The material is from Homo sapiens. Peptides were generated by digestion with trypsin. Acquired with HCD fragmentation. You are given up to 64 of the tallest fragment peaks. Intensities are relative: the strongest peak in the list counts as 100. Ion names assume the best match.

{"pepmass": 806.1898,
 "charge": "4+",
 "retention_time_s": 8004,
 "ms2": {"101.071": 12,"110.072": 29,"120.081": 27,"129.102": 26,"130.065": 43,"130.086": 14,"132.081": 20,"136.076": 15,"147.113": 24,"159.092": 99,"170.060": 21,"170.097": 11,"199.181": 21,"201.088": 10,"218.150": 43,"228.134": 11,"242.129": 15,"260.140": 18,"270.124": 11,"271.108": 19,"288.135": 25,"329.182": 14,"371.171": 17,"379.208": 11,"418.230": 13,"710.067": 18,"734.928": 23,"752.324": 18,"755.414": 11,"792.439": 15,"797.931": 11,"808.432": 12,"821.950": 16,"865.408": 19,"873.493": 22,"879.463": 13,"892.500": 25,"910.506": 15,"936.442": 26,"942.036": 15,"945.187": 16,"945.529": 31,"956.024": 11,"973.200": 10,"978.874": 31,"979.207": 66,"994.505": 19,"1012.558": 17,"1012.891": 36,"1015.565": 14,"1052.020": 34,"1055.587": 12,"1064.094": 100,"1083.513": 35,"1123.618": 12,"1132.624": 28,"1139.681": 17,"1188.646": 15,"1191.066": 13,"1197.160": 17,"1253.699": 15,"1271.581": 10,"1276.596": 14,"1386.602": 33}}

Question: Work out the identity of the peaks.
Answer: 147.113 is y1, 218.150 is y2, 418.230 is y4, 1139.681 is y10, 734.928 is y13(2+), 792.439 is y14(2+), 892.500 is y16(2+), 942.036 is y17(2+), 1015.565 is y18(2+), 1064.094 is y19(2+), 1132.624 is y20(2+), 755.414 is y20(3+), 873.493 is y23(3+), 945.187 is y25(3+), 978.874 is y26(3+), 1012.558 is y27(3+), 288.135 is b2, 129.102 is y1-H2O, 130.086 is y1-NH3, 329.182 is y3-H2O, 1055.587 is y19-NH3(2+), 1123.618 is y20-H2O(2+), 270.124 is b2-H2O, 371.171 is b3-H2O, 260.140 is a2, 201.088 is AE internal, 379.208 is LQH internal, 101.071 is Imm-Q, 110.072 is Imm-H, 120.081 is Imm-F, 159.092 is Imm-W, 945.529 is y25(3+) iso1, 979.207 is y26(3+) iso1, 1012.891 is y27(3+) iso1

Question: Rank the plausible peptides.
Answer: WTTSQLLQHPFVTVDSNKPIRELIAEAK (0.99)

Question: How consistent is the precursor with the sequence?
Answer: With a calculated m/z of 806.1884, the error comes to +1.8 ppm.

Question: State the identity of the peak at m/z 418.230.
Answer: The ion y4 accounts for m/z 418.230: the last 4 residues (AEAK), charge 1+.